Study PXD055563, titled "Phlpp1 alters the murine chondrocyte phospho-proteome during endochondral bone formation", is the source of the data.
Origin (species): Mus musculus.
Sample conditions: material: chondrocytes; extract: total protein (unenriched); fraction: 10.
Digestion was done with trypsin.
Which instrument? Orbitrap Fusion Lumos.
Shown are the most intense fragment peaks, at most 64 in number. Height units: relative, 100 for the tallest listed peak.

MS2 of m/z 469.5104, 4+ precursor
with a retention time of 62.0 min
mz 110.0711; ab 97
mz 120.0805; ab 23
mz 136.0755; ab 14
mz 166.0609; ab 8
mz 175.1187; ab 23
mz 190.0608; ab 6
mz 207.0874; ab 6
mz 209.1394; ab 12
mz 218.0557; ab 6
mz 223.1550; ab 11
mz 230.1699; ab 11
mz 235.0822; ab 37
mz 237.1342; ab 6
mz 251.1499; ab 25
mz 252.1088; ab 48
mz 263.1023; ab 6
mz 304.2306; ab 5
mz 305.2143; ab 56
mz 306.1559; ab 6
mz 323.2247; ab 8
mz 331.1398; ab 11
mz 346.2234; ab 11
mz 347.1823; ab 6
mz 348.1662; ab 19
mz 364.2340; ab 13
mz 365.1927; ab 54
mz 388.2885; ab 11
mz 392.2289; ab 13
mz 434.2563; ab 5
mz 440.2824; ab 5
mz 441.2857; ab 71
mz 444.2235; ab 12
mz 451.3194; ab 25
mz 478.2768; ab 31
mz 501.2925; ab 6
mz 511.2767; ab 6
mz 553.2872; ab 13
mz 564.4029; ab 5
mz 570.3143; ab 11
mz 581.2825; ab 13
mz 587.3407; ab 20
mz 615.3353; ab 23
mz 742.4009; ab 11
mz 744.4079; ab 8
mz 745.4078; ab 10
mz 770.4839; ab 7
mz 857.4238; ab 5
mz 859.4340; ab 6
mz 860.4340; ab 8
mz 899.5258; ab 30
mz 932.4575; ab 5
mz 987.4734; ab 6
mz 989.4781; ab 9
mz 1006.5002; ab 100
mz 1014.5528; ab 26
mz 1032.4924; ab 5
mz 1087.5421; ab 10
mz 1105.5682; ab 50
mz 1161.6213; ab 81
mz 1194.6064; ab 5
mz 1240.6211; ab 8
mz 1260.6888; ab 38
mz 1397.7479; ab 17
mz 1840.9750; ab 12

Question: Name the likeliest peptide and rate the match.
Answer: NHLLHVFDEYK[TMTpro]R
Chance of being right: 0.99

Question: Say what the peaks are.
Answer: 110.0711 = immonium H; 120.0805 = immonium F; 136.0755 = immonium Y; 175.1187 = y1; 209.1394 = internal-HV-CO; 223.1550 = internal-HL-CO; 235.0822 = b2-NH3; 237.1342 = internal-HV; 251.1499 = internal-HL; 252.1088 = b2; 263.1023 = internal-FD; 305.2143 = intact tag; 347.1823 = b3-H2O; 348.1662 = b3-NH3; 364.2340 = internal-HLL; 365.1927 = b3; 478.2768 = b4; 501.2925 = internal-HLLH; 587.3407 = a5; 615.3353 = b5; 770.4839 = y3; 899.5258 = y4; 1014.5528 = y5; 1161.6213 = y6; 1260.6888 = y7; 1397.7479 = y8